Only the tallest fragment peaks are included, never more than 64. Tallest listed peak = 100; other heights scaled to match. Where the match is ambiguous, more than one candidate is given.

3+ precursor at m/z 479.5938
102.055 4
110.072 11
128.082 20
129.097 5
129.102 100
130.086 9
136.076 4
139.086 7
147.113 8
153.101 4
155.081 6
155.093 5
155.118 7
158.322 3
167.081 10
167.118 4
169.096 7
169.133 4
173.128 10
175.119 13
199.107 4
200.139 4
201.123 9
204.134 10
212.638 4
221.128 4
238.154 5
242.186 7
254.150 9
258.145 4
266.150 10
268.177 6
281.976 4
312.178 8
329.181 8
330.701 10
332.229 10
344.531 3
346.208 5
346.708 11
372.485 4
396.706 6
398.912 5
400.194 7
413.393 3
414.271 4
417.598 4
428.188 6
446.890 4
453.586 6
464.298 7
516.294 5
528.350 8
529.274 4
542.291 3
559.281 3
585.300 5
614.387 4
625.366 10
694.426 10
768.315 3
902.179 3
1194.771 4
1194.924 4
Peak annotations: none made
Leading candidate: no peptide assigned

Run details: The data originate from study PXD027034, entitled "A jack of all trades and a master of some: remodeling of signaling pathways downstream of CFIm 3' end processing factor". Species sampled: Homo sapiens. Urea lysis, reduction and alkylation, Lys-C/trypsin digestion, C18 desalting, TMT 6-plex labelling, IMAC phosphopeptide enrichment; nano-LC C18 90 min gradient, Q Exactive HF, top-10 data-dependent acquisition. Conditions of this sample: material: cultured cells (cell line). Instrument used: Q Exactive HF.